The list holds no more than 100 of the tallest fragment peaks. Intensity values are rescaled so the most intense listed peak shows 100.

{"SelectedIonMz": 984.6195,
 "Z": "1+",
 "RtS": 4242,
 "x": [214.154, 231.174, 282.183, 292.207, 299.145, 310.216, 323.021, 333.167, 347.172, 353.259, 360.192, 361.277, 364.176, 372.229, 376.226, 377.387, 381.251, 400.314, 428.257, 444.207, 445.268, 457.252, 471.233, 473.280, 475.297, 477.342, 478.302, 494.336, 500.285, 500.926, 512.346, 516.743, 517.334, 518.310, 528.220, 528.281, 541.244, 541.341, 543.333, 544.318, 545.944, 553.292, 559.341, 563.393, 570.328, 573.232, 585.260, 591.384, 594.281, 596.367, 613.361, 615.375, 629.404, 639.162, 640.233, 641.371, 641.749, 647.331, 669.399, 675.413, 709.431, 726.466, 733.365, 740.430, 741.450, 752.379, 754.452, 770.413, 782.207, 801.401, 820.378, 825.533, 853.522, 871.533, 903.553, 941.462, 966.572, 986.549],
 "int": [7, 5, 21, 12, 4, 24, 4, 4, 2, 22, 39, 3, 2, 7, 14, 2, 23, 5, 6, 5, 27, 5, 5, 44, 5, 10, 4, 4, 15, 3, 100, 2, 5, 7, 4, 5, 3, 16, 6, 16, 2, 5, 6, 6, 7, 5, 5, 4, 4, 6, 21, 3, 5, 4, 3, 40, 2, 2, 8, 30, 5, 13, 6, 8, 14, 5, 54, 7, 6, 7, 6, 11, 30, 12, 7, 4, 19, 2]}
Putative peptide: LPVYPALVI (prob. 99%)
Mods: none
Chemical formula: C50H81N9O11
Mass error: +6.8 ppm
Intensity explained: 53%
Bonds covered: 7 of 8
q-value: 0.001
Organism: Homo sapiens
Annotation:
y5: 512.346
b7: 754.452
b4: 473.280
b6: 641.371
internal-PVY: 360.192
y6: 675.413
b8: 853.522
b3: 310.216
internal-PALV: 381.251
internal-PAL: 282.183
a7: 726.466
y8: 871.533
a8: 825.533
b5: 570.328
internal-PVYP: 457.252
internal-PVYPA: 528.281
y2: 231.174

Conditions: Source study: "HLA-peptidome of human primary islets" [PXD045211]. The biological material was derived from Homo sapiens. Sample details: material: pancreatic islets; clinical group: non-diabetic donor; treatment: none (untreated); extract: HLA class I-bound peptides (W6/32 immunoprecipitation). No enzymatic digestion preceded the measurement of these peptides. MS used: timsTOF SCP.